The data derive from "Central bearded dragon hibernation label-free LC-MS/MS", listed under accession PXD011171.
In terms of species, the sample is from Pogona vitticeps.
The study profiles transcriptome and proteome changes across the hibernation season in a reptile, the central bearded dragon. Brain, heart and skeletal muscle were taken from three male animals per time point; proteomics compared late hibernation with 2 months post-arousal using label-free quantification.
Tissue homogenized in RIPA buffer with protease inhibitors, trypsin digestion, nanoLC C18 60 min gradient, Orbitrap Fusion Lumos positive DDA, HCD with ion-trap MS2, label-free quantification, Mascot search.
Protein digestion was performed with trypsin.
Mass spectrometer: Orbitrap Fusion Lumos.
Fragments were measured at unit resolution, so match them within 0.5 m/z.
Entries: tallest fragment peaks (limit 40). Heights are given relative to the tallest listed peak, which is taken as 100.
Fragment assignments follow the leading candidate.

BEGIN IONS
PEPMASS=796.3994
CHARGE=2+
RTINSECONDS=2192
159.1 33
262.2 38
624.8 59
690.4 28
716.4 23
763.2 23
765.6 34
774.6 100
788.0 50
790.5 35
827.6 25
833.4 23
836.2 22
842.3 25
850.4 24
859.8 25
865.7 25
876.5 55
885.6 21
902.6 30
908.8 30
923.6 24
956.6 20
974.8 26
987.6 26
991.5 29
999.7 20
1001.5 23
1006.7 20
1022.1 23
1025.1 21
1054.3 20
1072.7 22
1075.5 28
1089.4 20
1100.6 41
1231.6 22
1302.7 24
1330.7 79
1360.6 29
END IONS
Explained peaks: y(2) 262.2; y(11) 2+ 624.8; y(6) 690.4; b(6) 716.4; y(8) 876.5; b(8) 902.6; y(9) 991.5; b(9) 1001.5; a(10) 1072.7; b(10) 1100.6; y(11)-NH3 1231.6; a(12) 1302.7; b(12) 1330.7; y(12)-NH3 1360.6
Top candidate: TIETRDGEVVTESR, 99%
Elemental formula: C64H110N20O27 | Precursor error: -0.4 ppm | Bond coverage: 7 of 13 | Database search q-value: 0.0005